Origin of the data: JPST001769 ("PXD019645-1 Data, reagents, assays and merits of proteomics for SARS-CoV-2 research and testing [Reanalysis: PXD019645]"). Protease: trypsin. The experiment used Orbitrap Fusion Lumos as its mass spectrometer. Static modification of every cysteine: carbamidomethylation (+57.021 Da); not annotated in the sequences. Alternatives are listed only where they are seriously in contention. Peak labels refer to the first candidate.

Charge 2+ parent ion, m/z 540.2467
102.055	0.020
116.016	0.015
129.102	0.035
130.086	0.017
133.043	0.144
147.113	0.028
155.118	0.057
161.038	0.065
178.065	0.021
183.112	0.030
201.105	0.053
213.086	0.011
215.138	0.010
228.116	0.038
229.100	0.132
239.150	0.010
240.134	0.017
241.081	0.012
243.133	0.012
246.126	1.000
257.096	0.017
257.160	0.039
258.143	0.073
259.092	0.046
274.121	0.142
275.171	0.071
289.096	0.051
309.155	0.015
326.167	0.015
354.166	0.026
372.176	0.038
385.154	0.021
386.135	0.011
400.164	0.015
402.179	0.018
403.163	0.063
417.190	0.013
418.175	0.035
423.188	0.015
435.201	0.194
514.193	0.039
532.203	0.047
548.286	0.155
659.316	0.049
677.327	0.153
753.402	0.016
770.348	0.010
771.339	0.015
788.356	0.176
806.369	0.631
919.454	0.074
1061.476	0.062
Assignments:
m/z 102.055: imm E
m/z 129.102: y1-H2O
m/z 130.086: y1-NH3
m/z 133.043: a1
m/z 147.113: y1
m/z 215.138: int(IE-CO)
m/z 241.081: int(EE-H2O)
m/z 243.133: int(IE)
m/z 246.126: a2
m/z 257.160: y2-H2O
m/z 258.143: y2-NH3
m/z 259.092: int(EE)
m/z 274.121: b2
m/z 275.171: y2
m/z 289.096: int(CQ)
m/z 354.166: int(IEE-H2O)
m/z 372.176: int(IEE)
m/z 385.154: b3-H2O
m/z 402.179: int(LCQ)
m/z 403.163: b3
m/z 417.190: y3-H2O
m/z 418.175: y3-NH3
m/z 435.201: y3
m/z 514.193: b4-H2O
m/z 532.203: b4
m/z 548.286: y4
m/z 659.316: y5-H2O
m/z 677.327: y5
m/z 788.356: y6-H2O
m/z 806.369: y6
m/z 919.454: y7
Proposed peptides:
  CIEELCQK (almost certain)
PTMs: only the fixed ones
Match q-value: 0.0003
Residues the ladder does not order: none